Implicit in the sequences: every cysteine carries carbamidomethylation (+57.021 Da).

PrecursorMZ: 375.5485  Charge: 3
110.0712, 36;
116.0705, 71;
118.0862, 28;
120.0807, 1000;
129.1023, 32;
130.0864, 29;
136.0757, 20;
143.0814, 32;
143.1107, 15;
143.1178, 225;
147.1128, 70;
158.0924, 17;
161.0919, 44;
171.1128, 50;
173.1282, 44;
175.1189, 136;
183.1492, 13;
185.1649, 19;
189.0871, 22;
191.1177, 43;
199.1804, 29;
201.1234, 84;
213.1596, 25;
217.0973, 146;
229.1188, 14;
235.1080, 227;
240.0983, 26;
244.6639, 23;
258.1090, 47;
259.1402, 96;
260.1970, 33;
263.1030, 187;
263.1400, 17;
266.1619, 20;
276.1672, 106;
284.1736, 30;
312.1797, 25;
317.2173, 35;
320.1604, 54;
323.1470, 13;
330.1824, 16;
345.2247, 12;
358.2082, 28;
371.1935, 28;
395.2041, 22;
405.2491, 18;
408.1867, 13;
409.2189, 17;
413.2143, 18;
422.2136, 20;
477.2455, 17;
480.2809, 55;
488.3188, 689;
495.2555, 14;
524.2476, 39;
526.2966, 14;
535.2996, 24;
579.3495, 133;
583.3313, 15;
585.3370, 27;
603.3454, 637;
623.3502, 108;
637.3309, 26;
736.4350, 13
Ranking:
1. STSLIPIEHK, 0.90
Modified residues: none; Formula: C50H85N13O16; Monoisotopic mass: 1123.6237 Da; Explained intensity: 11%; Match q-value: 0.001; Taxon: Dehalobacter restrictus; Precursor neutral mass: 1123.624 Da
Explained peaks: 147.1128 (y1), 284.1736 (y2), 413.2143 (y3), 526.2966 (y4), 623.3502 (y5), 312.1797 (y5 2+), 736.4350 (y6), 189.0871 (b2), 129.1023 (y1-H2O), 130.0864 (y1-NH3), 266.1619 (y2-H2O), 395.2041 (y3-H2O), 258.1090 (b3-H2O), 371.1935 (b4-H2O), 161.0919 (a2), 110.0712 (imm. H)

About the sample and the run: Species: Dehalobacter restrictus. Proteins were proteolysed with trypsin. Instrument: Orbitrap Exploris 480; fragmentation: HCD.